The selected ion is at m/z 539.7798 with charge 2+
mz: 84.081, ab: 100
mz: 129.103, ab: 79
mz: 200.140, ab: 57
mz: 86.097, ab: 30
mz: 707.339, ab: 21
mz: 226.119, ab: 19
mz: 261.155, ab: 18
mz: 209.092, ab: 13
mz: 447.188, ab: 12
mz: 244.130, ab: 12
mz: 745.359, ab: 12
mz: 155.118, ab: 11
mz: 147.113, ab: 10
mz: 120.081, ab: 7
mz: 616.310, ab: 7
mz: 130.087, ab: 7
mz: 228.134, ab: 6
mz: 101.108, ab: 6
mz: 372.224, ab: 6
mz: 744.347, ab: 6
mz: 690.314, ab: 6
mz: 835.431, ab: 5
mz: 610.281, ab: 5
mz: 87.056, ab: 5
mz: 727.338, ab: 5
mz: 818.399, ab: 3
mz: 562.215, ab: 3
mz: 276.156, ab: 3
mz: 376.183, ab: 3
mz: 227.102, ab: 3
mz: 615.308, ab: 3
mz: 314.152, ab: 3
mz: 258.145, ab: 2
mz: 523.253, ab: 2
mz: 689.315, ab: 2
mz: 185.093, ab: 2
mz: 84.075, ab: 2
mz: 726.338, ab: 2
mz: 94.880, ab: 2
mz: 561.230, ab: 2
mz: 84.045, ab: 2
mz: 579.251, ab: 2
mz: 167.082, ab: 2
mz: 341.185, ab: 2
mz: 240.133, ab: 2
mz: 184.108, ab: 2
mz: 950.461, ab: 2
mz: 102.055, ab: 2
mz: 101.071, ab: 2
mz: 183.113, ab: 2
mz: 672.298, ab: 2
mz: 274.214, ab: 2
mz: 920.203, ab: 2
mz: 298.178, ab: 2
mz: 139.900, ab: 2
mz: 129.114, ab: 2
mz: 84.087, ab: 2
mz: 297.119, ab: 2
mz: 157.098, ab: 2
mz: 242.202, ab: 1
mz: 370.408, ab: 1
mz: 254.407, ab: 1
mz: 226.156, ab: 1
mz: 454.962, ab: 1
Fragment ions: y1 +K 147.113; y2 +N 261.155; y3 +D 376.183; y4 +F 523.253; y5 +S 610.281; y6 +P 707.339; y7 +K 835.431; y8 +D 950.461; b2 +KD 244.130; b3 +K 372.224; b7 818.399; y1-H2O 129.103; y1-NH3 130.087; y6-H2O 689.315; y6-NH3 690.314; b2-H2O 226.119; b2-NH3 227.102; a1 101.108; internal-DKP 341.185; internal-PSFD 447.188; internal-PSFDN 561.230; imm K-NH3 84.081; imm N 87.056; imm F 120.081
Potential peptides: {"KDKPSFDNK": "99%"}
Mods: none
Calculated mass: 1077.5455 Da
Share of listed intensity explained: 62%
Bonds covered: 8 of 8
Residues the ladder does not order: none

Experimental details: The sample analysed here came from Arabidopsis thaliana. Conditions of this sample: strain: Col-0; genotype: wild type; extract: heat-stable protein fraction. The proteins had been digested by trypsin. Instrument = Q Exactive HF; fragmentation = HCD.